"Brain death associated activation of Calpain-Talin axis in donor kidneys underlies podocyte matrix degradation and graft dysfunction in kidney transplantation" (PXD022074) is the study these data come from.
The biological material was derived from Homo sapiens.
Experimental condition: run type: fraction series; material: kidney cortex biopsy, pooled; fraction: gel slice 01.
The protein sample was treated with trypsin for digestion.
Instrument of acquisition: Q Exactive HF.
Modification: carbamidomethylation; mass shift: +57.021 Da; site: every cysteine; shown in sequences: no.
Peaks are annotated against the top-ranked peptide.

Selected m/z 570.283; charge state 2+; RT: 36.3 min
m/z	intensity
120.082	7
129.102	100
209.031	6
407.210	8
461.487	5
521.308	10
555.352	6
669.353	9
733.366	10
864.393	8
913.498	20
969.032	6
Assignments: Imm-F 120.082, y1-H2O 129.102, b3 407.210, y6-CH4SO 669.353, y6 733.366, y7 864.393
Call: FKMPDM[Oxidation]NIK (fairly confident, 90%)
Chemical formula: C50H82N12O14S2
Calculated mass: 1138.5515 Da
Intensity explained: 73%
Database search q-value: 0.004
Protein's organism: Homo sapiens
Precursor neutral mass: 1138.551 Da